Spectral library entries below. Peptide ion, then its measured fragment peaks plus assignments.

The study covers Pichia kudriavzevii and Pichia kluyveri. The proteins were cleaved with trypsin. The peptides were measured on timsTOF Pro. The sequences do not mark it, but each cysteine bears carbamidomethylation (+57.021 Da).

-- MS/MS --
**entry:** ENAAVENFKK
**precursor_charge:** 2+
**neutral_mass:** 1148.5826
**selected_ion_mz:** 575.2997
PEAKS
226.081:4 = b2-H2O
244.097:10 = b2
269.122:9
275.208:11 = y2
276.169:3
276.179:3
297.116:10 = b3-H2O
315.131:27 = b3
343.155:4
343.165:4
354.155:3
368.156:18 = b4-H2O
369.143:7 = b4-NH3
376.112:4
382.714:4 = y6++
386.173:9 = b4
414.200:7 = int. AVEN
418.237:3 = y7++
422.278:13 = y3
429.659:4
432.220:4
453.759:12 = y8++
460.195:3
467.230:6 = b5-H2O
485.228:5 = b5
499.182:4
502.266:7 = y9-NH3++
510.776:17 = y9++
516.759:4
519.295:4 = y4-NH3
522.262:4
524.783:7
536.319:18 = y4
537.219:4
548.773:3
557.294:3
557.783:14
566.295:98 = p-H2O++
621.317:3
647.350:9 = y5-H2O
648.333:6 = y5-NH3
648.356:17
665.365:97 = y5
747.411:9 = y6-NH3
760.396:8
764.434:97 = y6
765.447:11
772.321:4
818.445:3 = y7-NH3
824.417:6
835.310:4
835.469:100 = y7
845.462:4
847.384:6
857.378:3 = b8-H2O
858.361:4 = b8-NH3
892.480:3
906.508:64 = y8
906.537:4
967.507:4
986.478:3
1021.492:4
1021.566:3
1031.520:10
Probability correct: 0.99